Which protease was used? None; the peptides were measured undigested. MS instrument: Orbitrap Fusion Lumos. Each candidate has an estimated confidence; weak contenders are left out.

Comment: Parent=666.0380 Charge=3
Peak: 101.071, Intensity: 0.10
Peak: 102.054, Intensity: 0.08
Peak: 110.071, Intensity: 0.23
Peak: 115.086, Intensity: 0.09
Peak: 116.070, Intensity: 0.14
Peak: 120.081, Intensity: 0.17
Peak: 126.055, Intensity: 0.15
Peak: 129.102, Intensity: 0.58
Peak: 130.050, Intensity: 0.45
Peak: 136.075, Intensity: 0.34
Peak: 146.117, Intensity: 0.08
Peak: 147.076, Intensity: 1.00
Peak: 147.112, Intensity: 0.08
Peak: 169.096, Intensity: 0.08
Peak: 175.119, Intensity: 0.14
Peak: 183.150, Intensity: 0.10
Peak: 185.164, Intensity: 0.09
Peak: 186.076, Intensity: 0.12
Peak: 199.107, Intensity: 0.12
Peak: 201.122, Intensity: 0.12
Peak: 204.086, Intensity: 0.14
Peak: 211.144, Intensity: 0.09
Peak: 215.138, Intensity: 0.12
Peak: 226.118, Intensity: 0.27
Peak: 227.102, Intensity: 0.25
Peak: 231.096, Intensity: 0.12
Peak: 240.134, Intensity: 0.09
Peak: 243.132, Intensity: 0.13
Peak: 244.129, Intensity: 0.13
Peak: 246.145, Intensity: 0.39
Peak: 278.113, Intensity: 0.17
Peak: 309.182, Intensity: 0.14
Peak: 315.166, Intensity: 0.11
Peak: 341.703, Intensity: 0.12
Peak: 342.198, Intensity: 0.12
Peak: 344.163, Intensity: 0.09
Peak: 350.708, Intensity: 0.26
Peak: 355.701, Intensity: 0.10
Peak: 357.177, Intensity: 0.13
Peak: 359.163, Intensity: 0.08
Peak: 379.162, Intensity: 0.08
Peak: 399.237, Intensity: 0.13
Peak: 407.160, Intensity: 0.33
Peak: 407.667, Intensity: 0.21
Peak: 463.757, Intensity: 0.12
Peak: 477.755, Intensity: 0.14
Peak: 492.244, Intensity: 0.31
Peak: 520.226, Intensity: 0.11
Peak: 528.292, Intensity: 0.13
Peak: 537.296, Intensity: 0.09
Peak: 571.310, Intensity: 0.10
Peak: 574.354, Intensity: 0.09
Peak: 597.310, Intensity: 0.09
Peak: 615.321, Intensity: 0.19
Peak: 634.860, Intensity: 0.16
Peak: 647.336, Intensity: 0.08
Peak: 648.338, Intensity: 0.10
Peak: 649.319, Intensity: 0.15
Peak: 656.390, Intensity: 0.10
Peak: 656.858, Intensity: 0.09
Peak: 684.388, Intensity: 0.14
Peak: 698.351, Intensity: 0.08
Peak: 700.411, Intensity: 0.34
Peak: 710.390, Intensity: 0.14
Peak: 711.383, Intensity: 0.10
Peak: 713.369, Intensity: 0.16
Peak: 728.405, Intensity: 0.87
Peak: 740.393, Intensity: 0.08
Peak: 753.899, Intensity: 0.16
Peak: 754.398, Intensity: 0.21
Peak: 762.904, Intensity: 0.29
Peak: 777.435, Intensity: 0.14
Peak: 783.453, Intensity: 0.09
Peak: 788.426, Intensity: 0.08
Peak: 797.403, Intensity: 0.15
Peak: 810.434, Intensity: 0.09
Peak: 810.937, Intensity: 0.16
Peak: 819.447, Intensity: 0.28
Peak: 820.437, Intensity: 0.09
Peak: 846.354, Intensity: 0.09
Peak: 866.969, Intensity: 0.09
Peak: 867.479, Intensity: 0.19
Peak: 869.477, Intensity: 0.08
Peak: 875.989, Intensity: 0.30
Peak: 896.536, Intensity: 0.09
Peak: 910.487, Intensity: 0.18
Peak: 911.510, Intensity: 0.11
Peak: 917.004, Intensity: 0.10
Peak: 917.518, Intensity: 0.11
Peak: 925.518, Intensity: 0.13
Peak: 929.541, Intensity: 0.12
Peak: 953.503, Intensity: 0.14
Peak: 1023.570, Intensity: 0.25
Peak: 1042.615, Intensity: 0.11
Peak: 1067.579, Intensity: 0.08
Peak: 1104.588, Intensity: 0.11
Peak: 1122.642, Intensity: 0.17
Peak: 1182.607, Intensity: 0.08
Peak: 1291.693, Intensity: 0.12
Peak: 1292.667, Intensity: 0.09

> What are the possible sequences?
1. QRKDSIPEIDDKVILVQ (99%)

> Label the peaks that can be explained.
101.071 a1 | 102.054 imm. E | 130.050 y1-NH3 | 147.076 y1 | 183.150 IP-CO internal | 199.107 PE-CO internal | 201.122 SI internal | 211.144 IP internal | 215.138 EI-CO internal | 227.102 PE internal | 243.132 EI internal | 244.129 KD internal | 246.145 y2 | 342.198 y3-NH3 | 355.701 b6-H2O 2+ | 399.237 y7-NH3 2+ | 477.755 b8 2+ | 528.292 b4 | 597.310 b5-H2O | 615.321 b5 | 634.860 y11 2+ | 649.319 b11 2+ | 700.411 a6 | 710.390 b6-H2O | 711.383 b6-NH3 | 713.369 b12 2+ | 728.405 b6 | 753.899 b13-H2O 2+ | 754.398 b13-NH3 2+ | 762.904 b13 2+ | 810.434 b14-H2O 2+ | 810.937 b14-NH3 2+ | 819.447 b14 2+ | 867.479 b15-NH3 2+ | 875.989 b15 2+ | 911.510 y8-H2O | 917.004 b16-NH3 2+ | 925.518 b16 2+ | 1042.615 y9 | 1067.579 b9 | 1182.607 b10

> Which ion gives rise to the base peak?
The signal at m/z 147.076 is annotated y1: the last residue (Q), charge 1+.